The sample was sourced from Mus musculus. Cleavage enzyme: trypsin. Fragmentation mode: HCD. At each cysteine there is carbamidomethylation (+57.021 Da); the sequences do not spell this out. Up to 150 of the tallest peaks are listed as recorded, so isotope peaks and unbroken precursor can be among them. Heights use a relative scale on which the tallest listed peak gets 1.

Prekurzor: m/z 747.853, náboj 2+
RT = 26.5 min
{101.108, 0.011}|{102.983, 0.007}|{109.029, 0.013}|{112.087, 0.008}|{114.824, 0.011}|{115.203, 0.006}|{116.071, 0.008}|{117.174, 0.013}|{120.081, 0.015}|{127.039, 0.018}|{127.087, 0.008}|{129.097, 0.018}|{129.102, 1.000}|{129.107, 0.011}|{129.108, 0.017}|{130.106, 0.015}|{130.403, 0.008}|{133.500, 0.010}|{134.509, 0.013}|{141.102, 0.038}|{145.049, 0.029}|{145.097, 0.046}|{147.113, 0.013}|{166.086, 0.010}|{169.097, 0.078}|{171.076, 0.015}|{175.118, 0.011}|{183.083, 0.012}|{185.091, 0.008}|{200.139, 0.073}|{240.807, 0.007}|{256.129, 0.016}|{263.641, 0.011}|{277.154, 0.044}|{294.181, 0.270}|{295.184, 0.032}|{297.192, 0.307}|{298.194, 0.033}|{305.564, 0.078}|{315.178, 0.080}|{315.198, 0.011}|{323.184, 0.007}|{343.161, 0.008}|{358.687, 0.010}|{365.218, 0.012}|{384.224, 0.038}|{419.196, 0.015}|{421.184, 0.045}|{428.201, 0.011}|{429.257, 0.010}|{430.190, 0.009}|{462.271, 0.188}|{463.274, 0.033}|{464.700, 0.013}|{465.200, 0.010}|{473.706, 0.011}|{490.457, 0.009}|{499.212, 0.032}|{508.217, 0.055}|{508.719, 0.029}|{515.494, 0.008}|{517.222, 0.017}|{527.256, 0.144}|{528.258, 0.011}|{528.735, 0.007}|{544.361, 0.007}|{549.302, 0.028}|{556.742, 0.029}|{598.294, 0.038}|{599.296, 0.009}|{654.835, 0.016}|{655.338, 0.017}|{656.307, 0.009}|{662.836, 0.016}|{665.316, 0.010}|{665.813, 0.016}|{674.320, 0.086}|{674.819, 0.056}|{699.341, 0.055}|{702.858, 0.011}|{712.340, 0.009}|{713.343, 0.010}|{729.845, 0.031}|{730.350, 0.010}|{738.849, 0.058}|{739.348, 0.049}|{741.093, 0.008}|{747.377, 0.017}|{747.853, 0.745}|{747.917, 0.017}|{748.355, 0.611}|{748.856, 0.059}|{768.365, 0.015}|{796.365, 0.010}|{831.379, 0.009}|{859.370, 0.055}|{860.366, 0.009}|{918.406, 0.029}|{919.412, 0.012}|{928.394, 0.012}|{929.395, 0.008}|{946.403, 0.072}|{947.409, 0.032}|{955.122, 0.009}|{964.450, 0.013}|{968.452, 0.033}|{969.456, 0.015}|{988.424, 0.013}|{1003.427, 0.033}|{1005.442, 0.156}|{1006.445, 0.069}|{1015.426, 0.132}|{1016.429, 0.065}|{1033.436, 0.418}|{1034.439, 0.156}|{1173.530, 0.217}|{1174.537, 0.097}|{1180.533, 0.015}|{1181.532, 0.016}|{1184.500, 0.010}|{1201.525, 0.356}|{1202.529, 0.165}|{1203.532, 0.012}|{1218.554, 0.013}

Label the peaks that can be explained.
101.108 [imm(K)] | 112.087 [imm(R-NH3)] | 120.081 [imm(F)] | 141.102 [int. PA-CO] | 166.086 [y1] | 169.097 [int. PA] | 185.091 [int. SP] | 200.139 [int. AK] | 256.129 [int. SPA] | 277.154 [y2-NH3] | 294.181 [y2] | 295.184 [y2 M+1] | 297.192 [int. PAK] | 298.194 [int. PAK M+1] | 315.178 [b3] | 343.161 [int. SSPA] | 365.218 [y3] | 384.224 [int. SPAK] | 421.184 [b8-H2O++] | 430.190 [b8++] | 462.271 [y4] | 463.274 [y4 M+1] | 464.700 [b9-H2O++] | 465.200 [b9-H2O++ M+1] | 473.706 [b9++] | 508.217 [b10-H2O++] | 508.719 [b10-H2O++ M+1] | 517.222 [b10++] | 527.256 [b5] | 528.258 [b5 M+1] | 549.302 [y5] | 556.742 [b11-H2O++] | 598.294 [b6] | 599.296 [b6 M+1] | 656.307 [b13-H2O++] | 665.316 [b13++] | 665.813 [b13++ M+1] | 699.341 [b7] | 712.340 [y13++] | 738.849 [p-H2O++] | 739.348 [p-H2O++ M+1] | 747.853 [p++] | 748.355 [p++ M+1] | 748.856 [p++ M+2] | 796.365 [y7] | 831.379 [a8] | 859.370 [b8] | 860.366 [b8 M+1] | 918.406 [a9] | 919.412 [a9 M+1] | 928.394 [b9-H2O] | 929.395 [b9-H2O M+1] | 946.403 [b9] | 947.409 [b9 M+1] | 968.452 [y9] | 969.456 [y9 M+1] | 1005.442 [a10] | 1006.445 [a10 M+1] | 1015.426 [b10-H2O] | 1016.429 [b10-H2O M+1] | 1033.436 [b10] | 1034.439 [b10 M+1] | 1173.530 [a12] | 1174.537 [a12 M+1] | 1180.533 [y11] | 1181.532 [y11 M+1] | 1184.500 [b12-NH3] | 1201.525 [b12] | 1202.529 [b12 M+1] | 1203.532 [b12 M+2]

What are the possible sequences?
ASRPDATCSSPAKF (prob. 0.99)